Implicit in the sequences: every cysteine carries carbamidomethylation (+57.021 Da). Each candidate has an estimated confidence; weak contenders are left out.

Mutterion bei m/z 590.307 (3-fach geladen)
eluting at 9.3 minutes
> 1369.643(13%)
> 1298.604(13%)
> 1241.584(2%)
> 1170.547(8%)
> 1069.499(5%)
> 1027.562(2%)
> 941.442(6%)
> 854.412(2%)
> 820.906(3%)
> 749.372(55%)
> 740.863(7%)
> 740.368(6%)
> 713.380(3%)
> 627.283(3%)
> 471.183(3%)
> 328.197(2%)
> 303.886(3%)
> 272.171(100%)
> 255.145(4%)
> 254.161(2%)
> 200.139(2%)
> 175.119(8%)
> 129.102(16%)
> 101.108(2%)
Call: KAGATQSNIRPGGGSDPR (prob. 90%)
Mods: none | Elemental formula: C71H121N27O26 | Bond coverage: 6 of 17 | Neutral mass: 1767.899 Da
What each peak is:
> 1369.643(13%) [none]
> 1298.604(13%) [none]
> 1241.584(2%) [none]
> 1170.547(8%) [none]
> 1069.499(5%) [none]
> 1027.562(2%) [b10]
> 941.442(6%) [none]
> 854.412(2%) [none]
> 820.906(3%) [y17^2]
> 749.372(55%) [b16^2]
> 740.863(7%) [b16-NH3^2]
> 740.368(6%) [b8-H2O]
> 713.380(3%) [none]
> 627.283(3%) [y7-H2O]
> 471.183(3%) [internal-PGGGSD]
> 328.197(2%) [b4]
> 303.886(3%) [none]
> 272.171(100%) [y2]
> 255.145(4%) [y2-NH3]
> 254.161(2%) [y2-H2O]
> 200.139(2%) [b2]
> 175.119(8%) [y1]
> 129.102(16%) [none]
> 101.108(2%) [a1]

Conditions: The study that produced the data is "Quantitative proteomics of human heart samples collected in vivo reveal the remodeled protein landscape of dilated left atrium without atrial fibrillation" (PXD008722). The analysed material came from Homo sapiens. Experimental condition: material: right atrium biopsy; clinical group: mitral valve regurgitation; fraction: 6. Protein cleavage by trypsin. Run on Q Exactive, fragmented with HCD.